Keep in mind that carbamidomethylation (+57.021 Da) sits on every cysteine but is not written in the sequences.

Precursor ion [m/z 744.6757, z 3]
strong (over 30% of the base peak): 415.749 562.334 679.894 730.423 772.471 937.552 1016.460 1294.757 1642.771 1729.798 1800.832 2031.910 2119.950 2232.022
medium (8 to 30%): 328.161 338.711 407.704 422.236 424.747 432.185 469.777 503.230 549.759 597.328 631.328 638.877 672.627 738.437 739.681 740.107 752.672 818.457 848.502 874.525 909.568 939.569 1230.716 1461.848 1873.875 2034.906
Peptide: M[+15.9949]AAAAAAAPSGGGGGGEEERLEEK [60%]; else anything else [40%]
Precursor neutral mass: 2231.005 Da
Identified fragments: 432.185 b5, 503.230 b6, 1729.798 y18, 1800.832 y19, 2232.022 precursor

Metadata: Derived from Homo sapiens. Proteins were subjected to digestion with trypsin. Spectrometer: timsTOF Pro. Fragment peaks have been charge-reduced to 1+ wherever their charge could be determined.